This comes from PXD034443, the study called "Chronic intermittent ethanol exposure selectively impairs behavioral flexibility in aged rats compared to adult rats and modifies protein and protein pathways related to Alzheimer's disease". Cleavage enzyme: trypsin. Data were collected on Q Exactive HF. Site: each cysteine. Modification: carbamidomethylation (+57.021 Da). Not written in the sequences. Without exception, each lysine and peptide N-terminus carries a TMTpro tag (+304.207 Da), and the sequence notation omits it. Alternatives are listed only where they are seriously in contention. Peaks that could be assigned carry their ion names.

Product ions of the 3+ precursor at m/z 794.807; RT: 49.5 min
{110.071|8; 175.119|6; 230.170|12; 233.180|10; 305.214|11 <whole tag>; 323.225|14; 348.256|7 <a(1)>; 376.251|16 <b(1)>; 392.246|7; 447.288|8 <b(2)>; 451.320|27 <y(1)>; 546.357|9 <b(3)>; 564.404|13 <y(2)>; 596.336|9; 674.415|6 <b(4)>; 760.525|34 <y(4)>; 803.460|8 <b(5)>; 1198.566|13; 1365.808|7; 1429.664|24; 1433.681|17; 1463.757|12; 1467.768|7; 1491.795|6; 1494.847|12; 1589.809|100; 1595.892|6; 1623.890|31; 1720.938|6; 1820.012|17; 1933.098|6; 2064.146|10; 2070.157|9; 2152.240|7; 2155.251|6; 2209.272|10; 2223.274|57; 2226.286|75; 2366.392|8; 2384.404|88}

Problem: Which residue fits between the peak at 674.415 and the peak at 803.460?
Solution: For a gap of 129.045, the match is glutamate (E), with residue mass 129.043.

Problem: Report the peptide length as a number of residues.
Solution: It has 13 residues.

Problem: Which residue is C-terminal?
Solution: Lysine, written K.

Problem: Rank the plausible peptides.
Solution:
#1 AAVQEKEEEPVIK (confident, 99%)